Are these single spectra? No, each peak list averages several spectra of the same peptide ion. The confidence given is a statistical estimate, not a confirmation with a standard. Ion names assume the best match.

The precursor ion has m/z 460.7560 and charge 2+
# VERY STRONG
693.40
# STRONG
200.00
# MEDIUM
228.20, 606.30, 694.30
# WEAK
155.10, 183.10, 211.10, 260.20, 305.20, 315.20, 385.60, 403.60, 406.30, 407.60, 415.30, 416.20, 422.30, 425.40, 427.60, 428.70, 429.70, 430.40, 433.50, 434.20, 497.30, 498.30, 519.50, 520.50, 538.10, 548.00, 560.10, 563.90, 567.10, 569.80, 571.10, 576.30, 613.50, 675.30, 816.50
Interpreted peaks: 305.20: y3, 406.30: y4, 260.20: y5++, 606.30: y6, 693.40: y7, 228.20: b2, 675.30: y7-H2O, 200.00: a2, 694.30: y7 isotope
Peptide matches:
1) NISSLTGTK [0.99]
Mods: none
Chemical formula: C38H69N11O15
Calculated monoisotopic mass: 919.4975 Da
Share of listed intensity explained: 73%
Bonds covered: 5 of 8
Stretches of unproven order: N1-I2, G7-K9

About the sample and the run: The analysed material came from Schizosaccharomyces pombe. Fragmentation was carried out by CID. Fragment tolerance: 0.5 m/z.